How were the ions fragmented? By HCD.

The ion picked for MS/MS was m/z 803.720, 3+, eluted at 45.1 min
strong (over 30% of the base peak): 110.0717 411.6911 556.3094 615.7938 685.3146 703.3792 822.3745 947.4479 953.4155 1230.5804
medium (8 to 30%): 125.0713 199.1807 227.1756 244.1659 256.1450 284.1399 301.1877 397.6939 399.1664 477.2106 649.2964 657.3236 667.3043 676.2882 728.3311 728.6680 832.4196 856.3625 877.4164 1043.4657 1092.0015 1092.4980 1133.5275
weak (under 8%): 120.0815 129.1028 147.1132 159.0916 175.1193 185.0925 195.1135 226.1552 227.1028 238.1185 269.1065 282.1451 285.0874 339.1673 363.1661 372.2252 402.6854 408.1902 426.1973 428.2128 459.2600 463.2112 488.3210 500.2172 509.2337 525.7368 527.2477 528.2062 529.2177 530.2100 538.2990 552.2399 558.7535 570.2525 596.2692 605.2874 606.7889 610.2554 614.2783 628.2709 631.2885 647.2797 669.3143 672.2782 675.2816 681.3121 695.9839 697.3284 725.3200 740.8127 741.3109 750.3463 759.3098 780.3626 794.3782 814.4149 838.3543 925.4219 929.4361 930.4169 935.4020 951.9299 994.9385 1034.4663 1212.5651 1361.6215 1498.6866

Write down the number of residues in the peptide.
23 residues long.

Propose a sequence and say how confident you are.
LLPPSGSTSAHMPWDEFPSAGPK (confident, 99%)

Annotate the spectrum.
m/z 147.1132: y1
m/z 244.1659: y2
m/z 301.1877: y3
m/z 372.2252: y4
m/z 459.2600: y5
m/z 556.3094: y6
m/z 703.3792: y7
m/z 832.4196: y8
m/z 947.4479: y9
m/z 1133.5275: y10
m/z 1230.5804: y11
m/z 615.7938: y11^2
m/z 1361.6215: y12
m/z 681.3121: y12^2
m/z 1498.6866: y13
m/z 994.9385: y19^2
m/z 1043.4657: y20^2
m/z 695.9839: y20^3
m/z 1092.0015: y21^2
m/z 728.3311: y21^3
m/z 227.1756: b2
m/z 129.1028: y1-H2O
m/z 226.1552: y2-H2O
m/z 538.2990: y6-H2O
m/z 814.4149: y8-H2O
m/z 929.4361: y9-H2O
m/z 930.4169: y9-NH3
m/z 558.7535: y10-NH3^2
m/z 1212.5651: y11-H2O
m/z 606.7889: y11-H2O^2
m/z 1034.4663: y20-H2O^2
m/z 780.3626: b15-H2O^2
m/z 199.1807: a2
m/z 185.0925: PS internal
m/z 195.1135: PP internal
m/z 256.1450: PW-CO internal
m/z 269.1065: HM internal
m/z 282.1451: PPS internal
m/z 284.1399: PW internal
m/z 339.1673: PPSG internal
m/z 399.1664: PWD internal
m/z 426.1973: PPSGS internal
m/z 527.2477: PPSGST internal
m/z 528.2062: PWDE internal
m/z 530.2100: MPWD internal
m/z 552.2399: HMPW internal
m/z 675.2816: PWDEF internal
m/z 110.0717: imm H
m/z 120.0815: imm F
m/z 159.0916: imm W
m/z 728.6680: y21^3 iso1
m/z 1092.4980: y21^2 iso1